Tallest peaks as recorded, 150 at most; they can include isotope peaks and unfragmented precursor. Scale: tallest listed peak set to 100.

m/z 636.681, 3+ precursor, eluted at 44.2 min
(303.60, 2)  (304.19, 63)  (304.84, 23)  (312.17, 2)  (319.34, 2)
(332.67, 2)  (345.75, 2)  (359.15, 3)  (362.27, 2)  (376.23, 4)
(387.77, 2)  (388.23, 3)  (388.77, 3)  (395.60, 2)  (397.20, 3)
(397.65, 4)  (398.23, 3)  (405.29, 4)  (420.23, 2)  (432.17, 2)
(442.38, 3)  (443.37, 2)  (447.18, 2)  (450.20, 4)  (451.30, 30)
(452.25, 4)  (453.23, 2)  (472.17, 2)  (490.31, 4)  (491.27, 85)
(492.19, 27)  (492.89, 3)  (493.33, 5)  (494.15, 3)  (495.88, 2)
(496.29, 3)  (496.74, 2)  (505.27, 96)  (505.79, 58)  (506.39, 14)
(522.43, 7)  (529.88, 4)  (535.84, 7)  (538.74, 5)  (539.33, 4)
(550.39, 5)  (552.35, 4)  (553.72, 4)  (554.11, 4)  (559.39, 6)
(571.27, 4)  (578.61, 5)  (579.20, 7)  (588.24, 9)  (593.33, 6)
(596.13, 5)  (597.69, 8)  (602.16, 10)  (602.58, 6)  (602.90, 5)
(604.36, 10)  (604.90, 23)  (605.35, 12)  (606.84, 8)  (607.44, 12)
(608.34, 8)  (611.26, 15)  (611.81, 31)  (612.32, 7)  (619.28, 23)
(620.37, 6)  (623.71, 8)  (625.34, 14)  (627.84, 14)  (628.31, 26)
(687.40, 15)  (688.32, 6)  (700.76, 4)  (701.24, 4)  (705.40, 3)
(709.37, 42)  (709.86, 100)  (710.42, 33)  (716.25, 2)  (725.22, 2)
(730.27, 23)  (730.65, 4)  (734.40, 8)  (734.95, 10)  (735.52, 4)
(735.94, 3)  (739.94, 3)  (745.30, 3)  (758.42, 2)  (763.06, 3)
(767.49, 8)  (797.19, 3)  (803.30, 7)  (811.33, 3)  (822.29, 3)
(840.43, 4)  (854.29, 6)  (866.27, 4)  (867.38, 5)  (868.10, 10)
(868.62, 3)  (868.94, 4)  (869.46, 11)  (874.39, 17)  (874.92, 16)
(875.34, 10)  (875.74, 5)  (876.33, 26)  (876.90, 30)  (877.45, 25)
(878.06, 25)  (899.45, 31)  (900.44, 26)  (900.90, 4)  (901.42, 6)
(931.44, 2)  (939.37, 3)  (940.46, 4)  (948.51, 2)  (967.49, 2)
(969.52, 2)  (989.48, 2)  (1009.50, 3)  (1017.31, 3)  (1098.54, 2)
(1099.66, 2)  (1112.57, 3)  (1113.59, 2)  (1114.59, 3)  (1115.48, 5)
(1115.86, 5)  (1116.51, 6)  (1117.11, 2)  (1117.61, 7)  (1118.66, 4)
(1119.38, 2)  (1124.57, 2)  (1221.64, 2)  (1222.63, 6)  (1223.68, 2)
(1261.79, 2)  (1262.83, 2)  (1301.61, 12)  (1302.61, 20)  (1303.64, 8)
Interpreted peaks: [(607.44, "y2 +K(+304.21)R"), (304.19, "y2++"), (1009.50, "y6"), (505.27, "y6++"), (1124.57, "y7 +D"), (1221.64, "y8 +P"), (611.81, "y8++"), (709.86, "y10++ +PV"), (376.23, "b1 +(+304.21)-A"), (491.27, "b2 +D"), (588.24, "b3 +P"), (687.40, "b4 +V"), (899.45, "b6 +PD"), (1115.48, "b8 +SE"), (1301.61, "b10 +AD"), (492.19, "b2 isotope"), (688.32, "b4 isotope")]
Sequence: (+304.21)-ADPVPDSEADK(+304.21)R, very strong
Explained intensity: 34%; Backbone bonds with an ion: 8 of 11; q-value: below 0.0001; Taxon: Streptomyces formicae

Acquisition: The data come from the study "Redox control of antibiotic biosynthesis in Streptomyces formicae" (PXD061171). Sampled organism(s): Streptomyces formicae. Recorded for this sample: material: whole-cell biomass; medium: SFM agar; time: 5 days growth. The peptides result from digestion with trypsin. Acquisition details: instrument Orbitrap Eclipse, fragmentation CID. Fragment m/z values are accurate only to about 0.5.